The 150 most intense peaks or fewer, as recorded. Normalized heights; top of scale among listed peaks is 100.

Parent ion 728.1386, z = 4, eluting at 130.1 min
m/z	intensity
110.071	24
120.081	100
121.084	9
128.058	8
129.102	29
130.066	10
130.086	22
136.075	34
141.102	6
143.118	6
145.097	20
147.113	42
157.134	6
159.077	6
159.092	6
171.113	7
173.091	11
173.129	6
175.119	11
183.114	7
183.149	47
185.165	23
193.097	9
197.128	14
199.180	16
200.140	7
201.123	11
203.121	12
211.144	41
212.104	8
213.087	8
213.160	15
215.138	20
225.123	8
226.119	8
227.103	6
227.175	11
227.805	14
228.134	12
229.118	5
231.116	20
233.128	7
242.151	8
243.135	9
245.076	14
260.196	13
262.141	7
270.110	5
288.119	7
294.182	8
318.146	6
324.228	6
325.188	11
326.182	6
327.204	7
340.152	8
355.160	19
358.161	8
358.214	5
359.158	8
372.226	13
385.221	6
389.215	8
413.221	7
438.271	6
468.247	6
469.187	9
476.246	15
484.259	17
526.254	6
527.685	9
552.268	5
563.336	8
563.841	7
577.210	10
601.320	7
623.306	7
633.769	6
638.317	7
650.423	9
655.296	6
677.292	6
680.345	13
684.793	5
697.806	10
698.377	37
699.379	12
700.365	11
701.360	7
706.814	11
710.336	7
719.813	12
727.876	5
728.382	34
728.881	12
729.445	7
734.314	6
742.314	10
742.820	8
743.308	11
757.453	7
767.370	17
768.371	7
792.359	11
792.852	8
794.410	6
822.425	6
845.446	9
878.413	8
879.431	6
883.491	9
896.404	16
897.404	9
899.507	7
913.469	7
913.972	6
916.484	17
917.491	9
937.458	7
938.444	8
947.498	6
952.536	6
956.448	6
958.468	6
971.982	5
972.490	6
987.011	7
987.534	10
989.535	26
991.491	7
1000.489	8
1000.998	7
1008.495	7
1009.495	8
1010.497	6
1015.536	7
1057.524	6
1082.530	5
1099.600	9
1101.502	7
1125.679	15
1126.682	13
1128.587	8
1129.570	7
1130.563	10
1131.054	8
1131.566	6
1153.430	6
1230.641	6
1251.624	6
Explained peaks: 147.113 (y1); 389.215 (y4); 476.246 (y5); 623.306 (y6); 680.345 (y7); 767.370 (y8); 896.404 (y9); 1009.495 (y10); 710.336 (y13^2+); 971.982 (y18^2+); 1000.489 (y19^2+); 1130.563 (y21^2+); 213.160 (b2); 327.204 (b3); 650.423 (b6); 129.102 (y1-H2O); 130.086 (y1-NH3); 200.140 (y2-H2O); 201.123 (y2-NH3); 878.413 (y9-H2O); 991.491 (y10-H2O); 879.431 (y16-NH3^2+); 185.165 (a2); 226.119 (int(GPA)); 318.146 (int(PYG)); 324.228 (int(PLL)); 325.188 (int(LNP)); 438.271 (int(LNPL)); 110.071 (imm H); 120.081 (imm F); 136.075 (imm Y); 121.084 (imm F iso1); 768.371 (y8 iso1); 897.404 (y9 iso1); 972.490 (y18^2+ iso1); 1000.998 (y19^2+ iso1); 1010.497 (y10 iso1)
Suggested sequence: VLNPLLPYGPALIEHC[+57.0215]LIESGFSGNAK, high
Modifications: carbamidomethylation on C16 | Monoisotopic mass: 2908.5157 Da | Mass error: +3.3 ppm | Intensity explained: 32% | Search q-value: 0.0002 | Species: Mus musculus | Observed mass: 2908.525 Da

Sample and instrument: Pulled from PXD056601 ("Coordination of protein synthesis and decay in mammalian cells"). This one is from Mus musculus. Digestion: trypsin. Fragment spectra were generated by HCD and measured on Orbitrap Exploris 480.